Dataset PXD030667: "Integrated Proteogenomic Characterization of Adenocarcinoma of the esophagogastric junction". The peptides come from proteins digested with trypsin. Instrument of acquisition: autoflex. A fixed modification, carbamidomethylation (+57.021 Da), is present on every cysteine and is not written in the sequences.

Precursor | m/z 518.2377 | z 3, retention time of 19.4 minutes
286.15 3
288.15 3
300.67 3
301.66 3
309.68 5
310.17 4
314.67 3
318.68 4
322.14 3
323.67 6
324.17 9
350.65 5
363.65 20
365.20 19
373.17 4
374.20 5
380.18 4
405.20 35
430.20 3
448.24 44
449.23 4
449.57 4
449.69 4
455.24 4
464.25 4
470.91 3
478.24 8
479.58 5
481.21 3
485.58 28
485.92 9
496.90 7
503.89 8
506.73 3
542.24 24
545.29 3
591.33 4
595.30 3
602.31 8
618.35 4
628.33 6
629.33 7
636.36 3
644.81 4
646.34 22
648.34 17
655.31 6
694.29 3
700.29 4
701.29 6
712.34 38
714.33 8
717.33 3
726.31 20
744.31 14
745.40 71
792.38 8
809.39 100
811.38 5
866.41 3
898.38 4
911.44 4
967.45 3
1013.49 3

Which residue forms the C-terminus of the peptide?
Arginine [R].

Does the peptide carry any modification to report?
Yes, it carries phosphorylation on T4 and oxidation on M11.

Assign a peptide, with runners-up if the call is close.
RAHT[Phospho]PTPGIYM[Oxidation]GR, 99%

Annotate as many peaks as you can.
809.39 y7 | 745.40 y7-CH4SO | 448.24 b4-H3PO4 | 712.34 y6 | 405.20 y7 2+ | 485.58 precursor-H3PO4 3+ | 542.24 y4 | 646.34 b6-H3PO4 | 363.65 b6-H2O 2+ | 726.31 b6-H2O | 365.20 b3 | 648.34 y6-CH4SO | 744.31 b6 | 478.24 y4-CH4SO | 496.90 precursor-CH4SO 3+ | 323.67 b6-H3PO4 2+ | 449.69 b8 2+ | 898.38 b8 | 545.29 b5-H3PO4 | 481.21 int GIYM[Oxidation] | 322.14 b5 2+

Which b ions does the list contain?
b3, b5, b6 and b8.

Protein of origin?
Transformer-2 protein homolog alpha (TRA2A, Q13595), residues 199 to 211.